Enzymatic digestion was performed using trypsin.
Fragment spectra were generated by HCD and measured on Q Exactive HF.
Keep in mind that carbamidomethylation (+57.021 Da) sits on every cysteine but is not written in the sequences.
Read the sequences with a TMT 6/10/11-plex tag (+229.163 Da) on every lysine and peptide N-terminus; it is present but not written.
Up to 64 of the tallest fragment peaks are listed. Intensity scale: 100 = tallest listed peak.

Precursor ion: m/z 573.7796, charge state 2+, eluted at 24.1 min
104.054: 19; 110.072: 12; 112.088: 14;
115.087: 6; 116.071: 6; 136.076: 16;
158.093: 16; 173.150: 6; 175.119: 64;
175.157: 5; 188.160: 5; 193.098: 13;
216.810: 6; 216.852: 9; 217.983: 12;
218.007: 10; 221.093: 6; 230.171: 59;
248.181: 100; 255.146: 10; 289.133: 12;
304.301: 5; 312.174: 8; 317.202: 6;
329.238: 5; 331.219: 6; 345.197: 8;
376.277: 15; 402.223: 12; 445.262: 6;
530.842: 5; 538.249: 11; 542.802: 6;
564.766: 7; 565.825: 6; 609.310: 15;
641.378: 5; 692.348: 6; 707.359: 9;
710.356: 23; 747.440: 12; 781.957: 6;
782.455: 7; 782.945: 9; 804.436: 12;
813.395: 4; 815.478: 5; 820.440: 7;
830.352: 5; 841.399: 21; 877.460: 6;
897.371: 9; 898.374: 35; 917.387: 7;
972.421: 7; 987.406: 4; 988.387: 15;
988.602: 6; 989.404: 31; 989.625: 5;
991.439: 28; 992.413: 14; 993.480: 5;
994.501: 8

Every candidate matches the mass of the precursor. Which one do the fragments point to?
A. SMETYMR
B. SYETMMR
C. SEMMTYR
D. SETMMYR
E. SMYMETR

B.

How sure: high
Peak assignments:
  104.054 imm(M)
  112.088 imm(R-NH3)
  136.076 imm(Y)
  158.093 y1-NH3+
  175.119 y1+
  230.171 tag ion
  289.133 y2-NH3+
  317.202 b1+
  538.249 y4+
  564.766 precursor-H2O++
  609.310 b3+
  692.348 b4-H2O+
  710.356 b4+
  830.352 y6+
  841.399 b5+